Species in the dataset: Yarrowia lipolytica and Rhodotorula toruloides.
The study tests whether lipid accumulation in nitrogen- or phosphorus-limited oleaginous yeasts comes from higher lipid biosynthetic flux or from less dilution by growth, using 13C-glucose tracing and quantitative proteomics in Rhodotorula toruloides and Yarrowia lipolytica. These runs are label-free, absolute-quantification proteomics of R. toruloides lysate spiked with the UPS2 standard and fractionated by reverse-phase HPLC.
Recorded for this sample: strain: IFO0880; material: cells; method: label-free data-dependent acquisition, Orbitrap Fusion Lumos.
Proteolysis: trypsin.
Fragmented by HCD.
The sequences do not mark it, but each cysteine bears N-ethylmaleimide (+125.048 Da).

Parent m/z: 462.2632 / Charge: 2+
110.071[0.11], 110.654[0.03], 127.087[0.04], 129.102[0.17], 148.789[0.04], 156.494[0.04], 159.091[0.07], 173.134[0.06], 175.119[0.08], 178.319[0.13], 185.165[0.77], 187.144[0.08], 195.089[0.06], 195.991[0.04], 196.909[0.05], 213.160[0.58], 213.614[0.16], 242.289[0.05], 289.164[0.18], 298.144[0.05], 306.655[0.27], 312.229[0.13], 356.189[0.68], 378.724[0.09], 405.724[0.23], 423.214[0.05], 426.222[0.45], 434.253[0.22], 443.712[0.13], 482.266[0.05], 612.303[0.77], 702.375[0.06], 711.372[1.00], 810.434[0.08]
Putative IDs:
- LVVWHGGR (prob. 99%)
Modifications: none
Monoisotopic mass: 922.5137 Da
Residues whose order the peaks leave open: none
Ions assigned: 175.119 -> y1+; 289.164 -> y3+; 426.222 -> y4+; 213.614 -> y4++; 612.303 -> y5+; 306.655 -> y5++; 711.372 -> y6+; 356.189 -> y6++; 810.434 -> y7+; 405.724 -> y7++; 213.160 -> b2+; 312.229 -> b3+; 298.144 -> y5-NH3++; 185.165 -> a2+; 195.089 -> int HG; 423.214 -> int VWH; 110.071 -> immonium H; 159.091 -> immonium W